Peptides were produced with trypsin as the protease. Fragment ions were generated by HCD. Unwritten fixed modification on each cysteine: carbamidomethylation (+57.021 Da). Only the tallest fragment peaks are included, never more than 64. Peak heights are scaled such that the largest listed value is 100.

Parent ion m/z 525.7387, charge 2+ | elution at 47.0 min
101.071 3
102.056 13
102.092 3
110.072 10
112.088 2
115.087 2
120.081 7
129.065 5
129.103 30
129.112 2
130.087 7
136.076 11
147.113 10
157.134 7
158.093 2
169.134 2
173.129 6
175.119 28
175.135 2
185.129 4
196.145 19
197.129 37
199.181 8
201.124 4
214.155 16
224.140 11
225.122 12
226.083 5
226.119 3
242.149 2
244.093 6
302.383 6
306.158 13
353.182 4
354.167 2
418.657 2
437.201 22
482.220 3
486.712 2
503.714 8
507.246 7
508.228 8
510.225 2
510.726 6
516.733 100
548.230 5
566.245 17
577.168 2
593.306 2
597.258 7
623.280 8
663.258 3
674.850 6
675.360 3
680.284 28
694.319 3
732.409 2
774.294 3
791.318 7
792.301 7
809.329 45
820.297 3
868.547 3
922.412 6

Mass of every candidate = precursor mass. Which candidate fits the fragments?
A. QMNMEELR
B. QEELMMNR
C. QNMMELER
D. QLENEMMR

D, peptide QLENEMMR. b and y ion matches: 2 for A, 2 for B, 2 for C and 8 for D.

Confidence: near certain
Assignments:
  101.071 a1
  102.056 immonium E
  112.088 immonium R-NH3
  129.112 immonium R
  158.093 y1-NH3
  175.119 y1
  214.155 a2
  224.140 b2-H2O
  225.122 b2-NH3
  226.083 int. EN-H2O
  242.149 b2
  244.093 int. EN
  306.158 y2
  353.182 b3-H2O
  354.167 b3-NH3
  437.201 y3
  516.733 precursor-H2O++
  548.230 y4-H2O
  566.245 y4
  597.258 b5-NH3
  663.258 y5-NH3
  680.284 y5
  791.318 y6-H2O
  792.301 y6-NH3
  809.329 y6
  922.412 y7